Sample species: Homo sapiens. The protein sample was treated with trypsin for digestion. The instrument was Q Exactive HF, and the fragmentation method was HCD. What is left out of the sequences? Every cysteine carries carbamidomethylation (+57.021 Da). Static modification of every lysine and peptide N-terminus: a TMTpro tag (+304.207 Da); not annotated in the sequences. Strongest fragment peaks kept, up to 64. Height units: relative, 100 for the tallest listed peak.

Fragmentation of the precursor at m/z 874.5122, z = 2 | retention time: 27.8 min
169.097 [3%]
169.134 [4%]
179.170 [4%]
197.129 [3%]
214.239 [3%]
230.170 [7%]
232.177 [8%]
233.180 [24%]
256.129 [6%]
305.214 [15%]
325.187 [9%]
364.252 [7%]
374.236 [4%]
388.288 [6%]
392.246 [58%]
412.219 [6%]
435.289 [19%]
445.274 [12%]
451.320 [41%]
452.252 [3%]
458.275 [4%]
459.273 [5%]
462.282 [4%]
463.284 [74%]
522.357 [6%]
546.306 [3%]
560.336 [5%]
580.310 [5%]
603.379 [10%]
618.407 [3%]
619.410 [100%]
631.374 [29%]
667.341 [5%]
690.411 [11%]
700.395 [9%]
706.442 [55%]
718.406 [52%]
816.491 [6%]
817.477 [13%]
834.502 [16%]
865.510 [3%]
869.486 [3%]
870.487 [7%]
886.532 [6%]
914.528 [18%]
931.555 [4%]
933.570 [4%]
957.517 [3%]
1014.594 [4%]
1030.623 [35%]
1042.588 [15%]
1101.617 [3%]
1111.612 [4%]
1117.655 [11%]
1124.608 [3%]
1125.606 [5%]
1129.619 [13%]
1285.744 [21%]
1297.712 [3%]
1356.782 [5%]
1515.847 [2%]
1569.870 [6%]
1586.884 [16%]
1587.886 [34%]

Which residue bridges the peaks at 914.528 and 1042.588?
The observed gap, 128.060, agrees with the residue mass of glutamine (Q), 128.059.

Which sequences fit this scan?
SAPASPVQSPAK, probability 99%

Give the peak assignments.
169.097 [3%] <internal AP>
169.134 [4%] <internal PV-CO>
179.170 [4%] <none>
197.129 [3%] <internal PV>
214.239 [3%] <none>
230.170 [7%] <none>
232.177 [8%] <none>
233.180 [24%] <none>
256.129 [6%] <internal PAS>
305.214 [15%] <intact tag>
325.187 [9%] <internal PVQ>
364.252 [7%] <a1>
374.236 [4%] <none>
388.288 [6%] <none>
392.246 [58%] <b1>
412.219 [6%] <internal SPVQ>
435.289 [19%] <a2>
445.274 [12%] <b2-H2O>
451.320 [41%] <y1>
452.252 [3%] <internal PASPV>
458.275 [4%] <none>
459.273 [5%] <none>
462.282 [4%] <none>
463.284 [74%] <b2>
522.357 [6%] <y2>
546.306 [3%] <none>
560.336 [5%] <b3>
580.310 [5%] <internal PASPVQ>
603.379 [10%] <a4>
618.407 [3%] <none>
619.410 [100%] <y3>
631.374 [29%] <b4>
667.341 [5%] <none>
690.411 [11%] <a5>
700.395 [9%] <b5-H2O>
706.442 [55%] <y4>
718.406 [52%] <b5>
816.491 [6%] <y5-H2O>
817.477 [13%] <y5-NH3>
834.502 [16%] <y5>
865.510 [3%] <parent-H2O++>
869.486 [3%] <none>
870.487 [7%] <none>
886.532 [6%] <a7>
914.528 [18%] <b7>
931.555 [4%] <none>
933.570 [4%] <y6>
957.517 [3%] <none>
1014.594 [4%] <a8>
1030.623 [35%] <y7>
1042.588 [15%] <b8>
1101.617 [3%] <a9>
1111.612 [4%] <b9-H2O>
1117.655 [11%] <y8>
1124.608 [3%] <none>
1125.606 [5%] <none>
1129.619 [13%] <b9>
1285.744 [21%] <y10>
1297.712 [3%] <b11>
1356.782 [5%] <y11>
1515.847 [2%] <none>
1569.870 [6%] <none>
1586.884 [16%] <none>
1587.886 [34%] <none>